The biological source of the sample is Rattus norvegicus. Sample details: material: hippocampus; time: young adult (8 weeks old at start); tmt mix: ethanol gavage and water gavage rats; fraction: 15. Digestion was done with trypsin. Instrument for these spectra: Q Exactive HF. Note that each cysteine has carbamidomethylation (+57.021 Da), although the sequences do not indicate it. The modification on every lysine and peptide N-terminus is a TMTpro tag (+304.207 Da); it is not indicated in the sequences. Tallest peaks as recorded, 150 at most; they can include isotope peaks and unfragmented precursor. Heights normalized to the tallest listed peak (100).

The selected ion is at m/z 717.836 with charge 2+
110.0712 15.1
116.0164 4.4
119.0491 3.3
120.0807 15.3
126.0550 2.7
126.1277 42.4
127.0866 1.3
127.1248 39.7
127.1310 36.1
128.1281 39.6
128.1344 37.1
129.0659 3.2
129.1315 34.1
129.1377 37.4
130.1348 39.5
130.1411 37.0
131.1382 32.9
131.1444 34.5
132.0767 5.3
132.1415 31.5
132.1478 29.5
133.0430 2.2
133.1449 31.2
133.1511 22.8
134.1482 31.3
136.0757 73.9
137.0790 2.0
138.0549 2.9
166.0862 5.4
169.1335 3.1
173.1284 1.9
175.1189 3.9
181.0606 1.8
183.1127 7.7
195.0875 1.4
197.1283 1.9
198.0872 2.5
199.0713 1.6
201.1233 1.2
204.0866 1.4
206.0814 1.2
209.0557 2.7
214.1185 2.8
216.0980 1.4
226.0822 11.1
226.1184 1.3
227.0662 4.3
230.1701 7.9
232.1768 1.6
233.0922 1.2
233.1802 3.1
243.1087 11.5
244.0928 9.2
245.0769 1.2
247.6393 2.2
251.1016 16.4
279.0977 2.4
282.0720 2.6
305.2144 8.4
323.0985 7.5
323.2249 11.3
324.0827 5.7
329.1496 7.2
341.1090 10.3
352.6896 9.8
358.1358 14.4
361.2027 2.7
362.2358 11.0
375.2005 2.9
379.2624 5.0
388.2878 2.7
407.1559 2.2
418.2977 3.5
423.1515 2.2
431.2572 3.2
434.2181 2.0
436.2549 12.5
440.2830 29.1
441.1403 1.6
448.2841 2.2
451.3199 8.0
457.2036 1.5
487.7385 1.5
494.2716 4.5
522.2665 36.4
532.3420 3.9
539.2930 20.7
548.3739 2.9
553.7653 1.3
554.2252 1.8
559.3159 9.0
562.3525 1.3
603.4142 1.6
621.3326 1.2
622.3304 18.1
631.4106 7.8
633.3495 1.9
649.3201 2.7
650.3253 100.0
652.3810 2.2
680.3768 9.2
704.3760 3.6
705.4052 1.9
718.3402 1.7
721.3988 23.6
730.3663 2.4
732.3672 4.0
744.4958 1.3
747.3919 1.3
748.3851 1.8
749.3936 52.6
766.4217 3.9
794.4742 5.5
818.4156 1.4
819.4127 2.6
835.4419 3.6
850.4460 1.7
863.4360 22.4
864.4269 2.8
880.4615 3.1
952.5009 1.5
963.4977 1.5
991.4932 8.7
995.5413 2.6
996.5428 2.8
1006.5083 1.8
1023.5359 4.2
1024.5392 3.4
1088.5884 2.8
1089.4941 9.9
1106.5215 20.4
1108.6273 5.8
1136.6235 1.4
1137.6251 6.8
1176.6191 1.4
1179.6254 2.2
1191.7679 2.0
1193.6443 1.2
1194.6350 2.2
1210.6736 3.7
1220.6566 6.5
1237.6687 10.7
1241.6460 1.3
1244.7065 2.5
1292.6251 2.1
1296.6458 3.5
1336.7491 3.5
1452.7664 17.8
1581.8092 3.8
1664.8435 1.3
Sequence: GCQVNQDYF (almost certain, 99%)
Calculated monoisotopic mass: 1433.6570 Da
Share of listed intensity explained: 71%
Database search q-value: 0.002
From protein: General vesicular transport factor p115 (Uso1, P41542)
Organism: Rattus norvegicus
Measured neutral mass: 1433.657 Da
Matched peaks:
imm F	120.08
reporter ion	126.13
reporter ion	127.12
reporter ion	127.13
reporter ion	128.13
reporter ion	128.13
reporter ion	129.13
reporter ion	129.14
reporter ion	130.13
reporter ion	130.14
reporter ion	131.14
reporter ion	131.14
reporter ion	132.14
reporter ion	132.15
imm C(cam)	133.04
reporter ion	133.14
reporter ion	133.15
reporter ion	134.15
imm Y	136.08
imm Y M+1	137.08
y1	166.09
int(VN)	214.12
int(QD-CO)	216.10
int(NQ)	243.11
int(QD)	244.09
int(DY-CO)	251.10
int(DY)	279.10
intact tag	305.21
y2	329.15
int(NQD)	358.14
b1	362.24
int(QDY)	407.16
int(VNQD)	457.20
a2	494.27
b2	522.27
y4-H2O	554.23
a3	622.33
b3	650.33
a4	721.40
b4-NH3	732.37
b4	749.39
a5	835.44
b5	863.44
a6	963.50
b6	991.49
b7-NH3	1089.49
b7	1106.52